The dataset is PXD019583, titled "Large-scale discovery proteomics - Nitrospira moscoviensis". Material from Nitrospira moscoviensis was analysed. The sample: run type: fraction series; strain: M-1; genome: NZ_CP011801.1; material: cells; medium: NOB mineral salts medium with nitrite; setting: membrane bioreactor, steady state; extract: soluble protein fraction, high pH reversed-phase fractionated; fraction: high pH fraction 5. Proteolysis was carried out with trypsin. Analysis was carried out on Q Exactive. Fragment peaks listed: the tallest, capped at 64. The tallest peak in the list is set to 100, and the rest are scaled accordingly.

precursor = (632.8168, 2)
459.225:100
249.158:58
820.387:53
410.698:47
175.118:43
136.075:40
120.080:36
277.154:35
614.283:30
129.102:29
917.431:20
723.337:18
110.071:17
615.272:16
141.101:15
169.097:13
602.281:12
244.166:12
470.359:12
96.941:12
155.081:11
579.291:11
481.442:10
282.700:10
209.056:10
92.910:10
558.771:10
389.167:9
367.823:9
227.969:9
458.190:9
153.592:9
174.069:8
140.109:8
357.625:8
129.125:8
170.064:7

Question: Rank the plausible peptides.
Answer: {"YLAPPGSFEAGR": 0.99}

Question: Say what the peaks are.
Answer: 120.08 is Imm-F; 136.08 is Imm-Y; 141.10 is AP-CO internal; 155.08 is PG internal; 169.10 is AP internal; 175.12 is y1; 249.16 is a2; 277.15 is b2; 410.70 is y8²⁺; 459.23 is y9²⁺; 579.29 is y5; 615.27 is PPGSFE internal; 723.34 is y7; 820.39 is y8; 917.43 is y9

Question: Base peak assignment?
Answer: At m/z 459.225: y9²⁺, corresponding to the last 9 residues (PPGSFEAGR), charge 2+.

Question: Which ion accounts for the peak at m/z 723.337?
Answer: m/z 723.337 is due to y7, that is, the last 7 residues (GSFEAGR), charge 1+.

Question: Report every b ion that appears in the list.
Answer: b2.

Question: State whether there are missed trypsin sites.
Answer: None.